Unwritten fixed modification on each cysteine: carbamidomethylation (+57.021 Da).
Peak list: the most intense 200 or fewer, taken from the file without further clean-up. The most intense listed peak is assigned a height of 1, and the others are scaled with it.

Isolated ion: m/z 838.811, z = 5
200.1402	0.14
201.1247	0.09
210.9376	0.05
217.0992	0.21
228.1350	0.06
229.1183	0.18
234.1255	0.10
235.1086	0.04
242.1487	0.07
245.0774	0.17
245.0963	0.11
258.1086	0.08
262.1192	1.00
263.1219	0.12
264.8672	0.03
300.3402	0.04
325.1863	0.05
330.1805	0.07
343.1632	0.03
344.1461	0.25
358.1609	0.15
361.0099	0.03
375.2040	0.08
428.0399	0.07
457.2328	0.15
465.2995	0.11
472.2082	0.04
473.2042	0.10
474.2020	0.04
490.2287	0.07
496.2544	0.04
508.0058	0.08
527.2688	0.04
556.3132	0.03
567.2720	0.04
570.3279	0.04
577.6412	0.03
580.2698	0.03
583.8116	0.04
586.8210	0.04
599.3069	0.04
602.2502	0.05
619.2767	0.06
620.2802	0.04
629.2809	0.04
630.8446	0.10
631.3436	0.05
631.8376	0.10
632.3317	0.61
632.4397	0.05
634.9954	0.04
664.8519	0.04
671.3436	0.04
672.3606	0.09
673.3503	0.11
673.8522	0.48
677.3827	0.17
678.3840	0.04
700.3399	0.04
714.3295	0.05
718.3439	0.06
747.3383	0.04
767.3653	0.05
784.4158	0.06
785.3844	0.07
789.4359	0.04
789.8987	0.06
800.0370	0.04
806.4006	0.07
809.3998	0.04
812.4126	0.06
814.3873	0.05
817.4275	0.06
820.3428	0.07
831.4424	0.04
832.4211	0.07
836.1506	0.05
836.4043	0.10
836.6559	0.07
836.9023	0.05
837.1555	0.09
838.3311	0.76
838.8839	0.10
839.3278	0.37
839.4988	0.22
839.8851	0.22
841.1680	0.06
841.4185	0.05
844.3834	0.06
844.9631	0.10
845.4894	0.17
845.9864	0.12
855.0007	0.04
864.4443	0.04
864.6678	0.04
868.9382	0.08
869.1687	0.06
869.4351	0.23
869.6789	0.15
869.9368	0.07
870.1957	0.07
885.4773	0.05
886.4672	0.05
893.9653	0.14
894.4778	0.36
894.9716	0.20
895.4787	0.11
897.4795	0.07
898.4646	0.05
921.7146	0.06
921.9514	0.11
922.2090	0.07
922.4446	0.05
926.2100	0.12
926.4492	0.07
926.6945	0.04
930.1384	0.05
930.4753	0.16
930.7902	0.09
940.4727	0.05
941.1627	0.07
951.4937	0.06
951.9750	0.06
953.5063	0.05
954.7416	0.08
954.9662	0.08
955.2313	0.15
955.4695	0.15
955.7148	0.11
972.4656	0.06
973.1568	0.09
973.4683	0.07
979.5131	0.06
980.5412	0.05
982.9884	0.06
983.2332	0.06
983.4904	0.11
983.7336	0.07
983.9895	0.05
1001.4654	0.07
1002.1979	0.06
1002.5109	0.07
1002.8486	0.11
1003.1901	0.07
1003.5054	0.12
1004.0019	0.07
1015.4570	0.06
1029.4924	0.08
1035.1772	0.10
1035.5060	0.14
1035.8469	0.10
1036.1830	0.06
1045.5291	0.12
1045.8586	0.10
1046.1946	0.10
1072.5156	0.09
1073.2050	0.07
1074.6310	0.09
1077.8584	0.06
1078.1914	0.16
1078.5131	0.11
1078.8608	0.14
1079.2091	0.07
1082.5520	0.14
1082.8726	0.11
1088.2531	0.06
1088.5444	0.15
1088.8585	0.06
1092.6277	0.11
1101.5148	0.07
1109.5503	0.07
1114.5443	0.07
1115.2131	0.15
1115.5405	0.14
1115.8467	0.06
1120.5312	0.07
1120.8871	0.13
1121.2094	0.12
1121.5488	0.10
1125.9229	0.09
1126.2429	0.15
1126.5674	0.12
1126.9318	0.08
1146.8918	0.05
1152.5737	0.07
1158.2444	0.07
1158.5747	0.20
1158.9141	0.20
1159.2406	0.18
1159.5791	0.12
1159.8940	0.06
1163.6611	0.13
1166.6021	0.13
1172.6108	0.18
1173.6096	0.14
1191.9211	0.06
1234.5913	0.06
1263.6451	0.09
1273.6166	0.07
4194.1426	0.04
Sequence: FNIDEVLQEWEAEHGK(+4)EETNGPSNQK(+4)PVK(+4)S(ph)PDNSIK(+4) (90%)
Formula: C177H258[2H]16N49O66P
Calculated mass: 4189.0332 Da
Matched intensity: 29%
Matched peaks: 262.1192 [b2], 894.4778 [y16 2+], 344.1461 [int DEV], 1158.9141 [y30 3+ M+2], 894.9716 [y16 2+ M+1], 1158.5747 [y30 3+ M+1], 1159.2406 [y30 3+ M+3], 1172.6108 [y10], 845.4894 [y16-H3PO4 2+], 677.3827 [y6], 1078.1914 [y28 3+ M+1], 358.1609 [int IDE], 457.2328 [int IDEV], 1088.5444 [b9], 1173.6096 [y10 M+1], 263.1219 [b2 M+1], 845.9864 [y16-H3PO4 2+ M+1], 245.0963 [b2-NH3], 465.2995 [y4], 895.4787 [y16 2+ M+2], 473.2042 [b4-NH3], 234.1255 [a2], 1074.6310 [y10-H3PO4], 375.2040 [b3], 490.2287 [b4], 330.1805 [y6-H2O 2+], 1120.5312 [y29 3+], 1158.2444 [y30 3+], 718.3439 [b6], 951.4937 [y17 2+], 844.3834 [y7], 619.2767 [b5], 817.4275 [y14 2+], 1077.8584 [y28 3+], 602.2502 [b5-NH3], 885.4773 [y16-H2O 2+], 814.3873 [b7-NH3], 586.8210 [y10 2+], 809.3998 [y35 5+], 678.3840 [y6 M+1], 831.4424 [b7], 620.2802 [b5 M+1], 472.2082 [int NIDE], 700.3399 [b6-H2O], 343.1632 [int NID], 577.6412 [y15 3+]

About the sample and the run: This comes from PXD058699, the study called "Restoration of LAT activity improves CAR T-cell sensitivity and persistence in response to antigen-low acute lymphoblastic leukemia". Sample source (organism): Homo sapiens. Conditions of this sample: strain: Jurkat (CD22BBz CAR clone) co-incubated with NALM6; material: cells; time: 15 min co-incubation; extract: phosphopeptides (TiO2 and Fe-NTA enrichment); fraction: high pH fraction 11. The digestion used trypsin. The measurements used Q Exactive HF-X as the mass spectrometer and HCD for fragmentation.